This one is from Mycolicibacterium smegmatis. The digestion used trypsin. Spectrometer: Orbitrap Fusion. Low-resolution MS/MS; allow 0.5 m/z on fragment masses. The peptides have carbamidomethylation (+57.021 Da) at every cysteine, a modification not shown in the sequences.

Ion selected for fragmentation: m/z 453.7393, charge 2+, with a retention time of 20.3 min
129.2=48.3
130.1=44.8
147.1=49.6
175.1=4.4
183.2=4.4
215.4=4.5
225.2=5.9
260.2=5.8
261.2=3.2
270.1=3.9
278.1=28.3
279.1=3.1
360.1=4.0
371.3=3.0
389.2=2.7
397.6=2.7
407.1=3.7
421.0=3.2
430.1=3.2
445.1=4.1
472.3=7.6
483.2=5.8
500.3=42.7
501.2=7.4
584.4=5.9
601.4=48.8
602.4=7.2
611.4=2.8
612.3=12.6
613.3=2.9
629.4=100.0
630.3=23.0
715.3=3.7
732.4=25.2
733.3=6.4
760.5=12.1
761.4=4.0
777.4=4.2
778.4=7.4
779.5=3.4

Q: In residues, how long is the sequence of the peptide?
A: 7 residues in total.

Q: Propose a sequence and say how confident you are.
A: RITEEMK
ID confidence: firm

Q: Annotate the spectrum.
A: a1 (129.2), y1 (147.1), y2-H2O (260.2), b2 (270.1), y2 (278.1), b3 (371.3), y3-H2O (389.2), y3 (407.1), b4-NH3 (483.2), b4 (500.3), b4+i (501.2), a5 (601.4), b5-H2O (611.4), b5-NH3 (612.3), b5-NH3+i (613.3), b5 (629.4), b5+i (630.3), y6-H2O or a6 (732.4), b6 (760.5), b6+i (761.4)

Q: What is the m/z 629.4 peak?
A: The peak at m/z 629.4 is assigned to b5, which represents the first 5 residues (RITEE), charge 1+.

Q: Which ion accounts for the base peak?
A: You are looking at b5 at m/z 629.4, which corresponds to the first 5 residues (RITEE), charge 1+.

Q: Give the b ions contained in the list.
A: b2, b3, b4, b5 and b6.